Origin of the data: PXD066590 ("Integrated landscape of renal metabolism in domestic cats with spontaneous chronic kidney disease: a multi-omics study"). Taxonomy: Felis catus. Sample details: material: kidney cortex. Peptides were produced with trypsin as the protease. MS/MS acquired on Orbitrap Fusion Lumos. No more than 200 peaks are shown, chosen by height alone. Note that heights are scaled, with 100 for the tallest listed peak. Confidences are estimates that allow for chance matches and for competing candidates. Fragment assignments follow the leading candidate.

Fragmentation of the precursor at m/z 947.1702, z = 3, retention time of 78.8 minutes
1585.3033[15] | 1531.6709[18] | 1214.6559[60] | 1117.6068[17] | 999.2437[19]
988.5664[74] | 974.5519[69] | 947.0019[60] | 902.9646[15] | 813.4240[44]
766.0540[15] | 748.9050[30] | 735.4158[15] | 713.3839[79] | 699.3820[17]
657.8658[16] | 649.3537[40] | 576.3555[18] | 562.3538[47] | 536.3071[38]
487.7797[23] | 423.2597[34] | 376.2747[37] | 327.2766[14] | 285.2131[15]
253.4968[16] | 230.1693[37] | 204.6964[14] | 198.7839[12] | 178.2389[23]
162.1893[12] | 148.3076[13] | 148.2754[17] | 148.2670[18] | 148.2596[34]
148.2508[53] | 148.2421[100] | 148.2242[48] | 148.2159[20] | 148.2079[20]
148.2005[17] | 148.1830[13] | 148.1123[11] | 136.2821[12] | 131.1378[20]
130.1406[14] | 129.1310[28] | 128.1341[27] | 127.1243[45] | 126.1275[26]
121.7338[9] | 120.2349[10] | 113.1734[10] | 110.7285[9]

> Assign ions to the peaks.
713.3839 -> b8 2+, 988.5664 -> y6, 974.5519 -> b4, 1214.6559 -> y8, 562.3538 -> y2, 127.1243 -> reporter ion, 813.4240 -> b10 2+, 649.3537 -> b7 2+, 536.3071 -> b5 2+, 230.1693 -> cleaved tag, 376.2747 -> y1, 423.2597 -> b3 2+, 748.9050 -> b9 2+, 129.1310 -> reporter ion, 128.1341 -> reporter ion, 126.1275 -> reporter ion, 487.7797 -> b4 2+, 131.1378 -> reporter ion, 1117.6068 -> y7, 130.1406 -> reporter ion

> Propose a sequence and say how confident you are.
(+229.16)-K(+229.16)EEEPPEQAEPEPTEVWK(+229.16)
P(correct): 0.99